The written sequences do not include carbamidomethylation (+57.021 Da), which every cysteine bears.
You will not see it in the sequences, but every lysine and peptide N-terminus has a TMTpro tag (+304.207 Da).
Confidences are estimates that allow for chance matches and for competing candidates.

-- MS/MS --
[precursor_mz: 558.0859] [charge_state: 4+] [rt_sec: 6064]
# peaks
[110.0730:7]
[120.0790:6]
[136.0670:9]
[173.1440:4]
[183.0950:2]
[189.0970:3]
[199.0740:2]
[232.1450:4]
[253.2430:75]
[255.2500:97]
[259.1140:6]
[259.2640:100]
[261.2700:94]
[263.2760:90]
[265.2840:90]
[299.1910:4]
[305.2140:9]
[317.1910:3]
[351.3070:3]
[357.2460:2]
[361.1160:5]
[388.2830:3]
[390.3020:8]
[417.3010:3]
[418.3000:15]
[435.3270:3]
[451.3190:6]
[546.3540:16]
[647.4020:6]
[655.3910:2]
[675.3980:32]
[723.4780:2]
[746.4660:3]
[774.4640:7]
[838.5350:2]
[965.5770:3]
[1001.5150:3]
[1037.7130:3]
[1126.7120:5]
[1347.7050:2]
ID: LQEVLSENEKK
Match confidence: strong, 90%
Theoretical neutral mass: 2228.3198 Da
Matched intensity: 15%
Organism: Cricetulus griseus
Measured neutral mass: 2228.314 Da
Peak labels: 305.2140 (cleaved tag); 390.3020 (a1); 418.3000 (b1); 451.3190 (y1); 546.3540 (b2); 647.4020 (a3); 675.3980 (b3); 746.4660 (a4); 774.4640 (b4); 1126.7120 (y4)

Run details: This sample is of Cricetulus griseus origin. Recorded for this sample: run type: fraction series; strain: CHO-K1 GS; material: cells; extract: tryptic peptides, high pH reversed-phase fraction; fraction: fraction 3. Enzymatic digestion was performed using trypsin. These spectra were measured on timsTOF Pro.